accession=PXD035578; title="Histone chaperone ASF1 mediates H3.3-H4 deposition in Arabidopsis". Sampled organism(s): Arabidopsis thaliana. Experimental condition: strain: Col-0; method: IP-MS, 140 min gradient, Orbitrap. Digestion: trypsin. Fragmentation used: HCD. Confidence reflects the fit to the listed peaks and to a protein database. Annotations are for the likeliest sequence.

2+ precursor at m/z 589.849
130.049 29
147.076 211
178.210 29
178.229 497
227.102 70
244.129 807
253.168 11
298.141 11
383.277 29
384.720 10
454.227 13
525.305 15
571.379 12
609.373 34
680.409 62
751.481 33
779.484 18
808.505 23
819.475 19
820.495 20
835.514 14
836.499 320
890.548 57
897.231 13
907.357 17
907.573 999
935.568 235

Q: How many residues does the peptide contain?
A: A total of 11 residues.

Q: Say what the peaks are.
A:
y_1 +Q 147.076
y_2 +P 244.129
b_3 +RII 383.277
b_5 +PE 609.373
b_6 +A 680.409
b_7 +V 779.484
b_8 +G 836.499
b_9 +V 935.568
y_1-NH3 130.049
y_2-NH3 227.102
b_2-NH3 253.168
b_8-NH3 819.475
a_7 751.481
a_8 808.505
a_9 907.573
int. PEA 298.141
int. PEAVG 454.227

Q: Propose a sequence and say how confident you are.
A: RIIPEAVGVPQ (prob. 99%)

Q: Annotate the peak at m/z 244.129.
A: For m/z 244.129, the assignment is y_2: the last 2 residues (PQ), charge 1+.

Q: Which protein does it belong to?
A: Protein HIRA (HIRA, Q9LXN4), residues 486 to 496 (other genes whose proteins hold it: 1).

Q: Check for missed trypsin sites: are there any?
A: 1 missed: after R1.